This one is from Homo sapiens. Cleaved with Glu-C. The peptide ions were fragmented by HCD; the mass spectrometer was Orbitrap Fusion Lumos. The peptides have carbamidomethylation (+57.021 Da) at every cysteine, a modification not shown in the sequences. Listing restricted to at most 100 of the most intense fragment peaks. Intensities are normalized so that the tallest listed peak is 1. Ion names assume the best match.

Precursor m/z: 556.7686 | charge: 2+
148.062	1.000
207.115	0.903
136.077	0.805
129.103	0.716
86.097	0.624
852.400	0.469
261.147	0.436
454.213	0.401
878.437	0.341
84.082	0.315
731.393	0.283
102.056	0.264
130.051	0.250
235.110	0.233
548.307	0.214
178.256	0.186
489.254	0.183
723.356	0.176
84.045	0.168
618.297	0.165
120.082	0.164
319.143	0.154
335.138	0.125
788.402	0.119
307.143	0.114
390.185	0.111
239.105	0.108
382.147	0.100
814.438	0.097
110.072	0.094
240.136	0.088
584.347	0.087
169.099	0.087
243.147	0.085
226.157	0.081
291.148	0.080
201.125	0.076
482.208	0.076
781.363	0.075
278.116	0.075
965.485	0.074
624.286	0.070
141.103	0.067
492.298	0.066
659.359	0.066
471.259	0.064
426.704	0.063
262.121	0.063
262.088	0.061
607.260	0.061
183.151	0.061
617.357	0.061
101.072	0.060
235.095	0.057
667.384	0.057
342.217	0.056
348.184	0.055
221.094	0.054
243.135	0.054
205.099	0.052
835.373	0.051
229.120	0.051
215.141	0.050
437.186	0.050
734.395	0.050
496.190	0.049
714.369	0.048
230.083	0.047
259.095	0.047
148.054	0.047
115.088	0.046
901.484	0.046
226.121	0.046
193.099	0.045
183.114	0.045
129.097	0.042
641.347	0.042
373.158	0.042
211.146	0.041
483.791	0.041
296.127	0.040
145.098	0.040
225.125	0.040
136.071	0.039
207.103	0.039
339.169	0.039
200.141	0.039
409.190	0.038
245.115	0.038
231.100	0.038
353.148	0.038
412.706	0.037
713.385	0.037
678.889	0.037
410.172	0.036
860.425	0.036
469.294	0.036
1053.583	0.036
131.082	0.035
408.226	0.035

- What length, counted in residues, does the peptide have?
  The peptide has 9 residues.

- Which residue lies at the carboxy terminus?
  E, that is, glutamate.

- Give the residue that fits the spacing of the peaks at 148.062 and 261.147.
  The gap amounts to 113.085; the matching residue is leucine or isoleucine (L/I) at residue mass 113.084.

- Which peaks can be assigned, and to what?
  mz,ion
148.062,y1
261.147,y2
617.357,y5
731.393,y6
878.437,y7
235.110,b2
382.147,b3
496.190,b4
624.286,b5
723.356,b6
852.400,b7
426.704,b7(2+)
965.485,b8
130.051,y1-18
243.135,y2-18
713.385,y6-18
714.369,y6-17
814.438,y7-64
860.425,y7-18
607.260,b5-17
659.359,b6-64
788.402,b7-64
835.373,b7-17
901.484,b8-64
207.115,a2
201.125,internal-VE-28
229.120,internal-VE
243.147,internal-NK
262.088,internal-M[Oxidation]N
342.217,internal-NKV
390.185,internal-M[Oxidation]NK
471.259,internal-NKVE
489.254,internal-M[Oxidation]NKV
84.045,imm. E-18
84.082,imm. K-17
86.097,imm. L/I
102.056,imm. E
136.077,imm. Y

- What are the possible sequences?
  AYM[Oxidation]NKVELE, firm

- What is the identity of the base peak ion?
  m/z 148.062: y1, the last residue (E), charge 1+.